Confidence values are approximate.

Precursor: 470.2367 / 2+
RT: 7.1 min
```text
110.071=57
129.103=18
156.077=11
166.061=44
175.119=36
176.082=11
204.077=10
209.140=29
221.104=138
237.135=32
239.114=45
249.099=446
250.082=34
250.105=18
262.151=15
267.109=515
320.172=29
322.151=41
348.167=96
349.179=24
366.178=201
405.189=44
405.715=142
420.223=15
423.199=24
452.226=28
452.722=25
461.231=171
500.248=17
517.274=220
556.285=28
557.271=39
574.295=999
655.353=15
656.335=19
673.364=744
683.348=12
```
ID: EHVGPASSR
Confidence: 0.99
Elemental formula: C38H62N14O14; Calculated mass: 938.4570 Da; Bond coverage: 8 of 8; Source protein: Translation initiation factor 5A (eif5a, Q6LYN8); Position in protein: 57-65; Organism: Methanococcus maripaludis; Measured neutral mass: 938.459 Da
Marked peaks:
```text
110.071=57 = immonium H
129.103=18 = ?
156.077=11 = ?
166.061=44 = ?
175.119=36 = y1
176.082=11 = ?
204.077=10 = ?
209.140=29 = HV-CO internal
221.104=138 = ?
237.135=32 = HV internal
239.114=45 = a2
249.099=446 = b2-H2O
250.082=34 = ?
250.105=18 = ?
262.151=15 = y2
267.109=515 = b2
320.172=29 = ?
322.151=41 = ?
348.167=96 = b3-H2O
349.179=24 = y3
366.178=201 = b3
405.189=44 = b4-H2O
405.715=142 = y8²⁺
420.223=15 = y4
423.199=24 = b4
452.226=28 = ?
452.722=25 = ?
461.231=171 = p-H2O²⁺
500.248=17 = y5-NH3
517.274=220 = y5
556.285=28 = y6-H2O
557.271=39 = y6-NH3
574.295=999 = y6
655.353=15 = y7-H2O
656.335=19 = y7-NH3
673.364=744 = y7
683.348=12 = ?
```

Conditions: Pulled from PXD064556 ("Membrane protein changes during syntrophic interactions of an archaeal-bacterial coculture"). Species in the dataset: Nitratidesulfovibrio vulgaris str. Hildenborough and Methanococcus maripaludis S2. Sample details: treatment: monoculture; material: whole cells; medium: CCMA medium, anaerobic, 37 °C; time: stationary phase. enzyme=trypsin. Mass spectrometer Orbitrap Exploris 480, fragmentation HCD.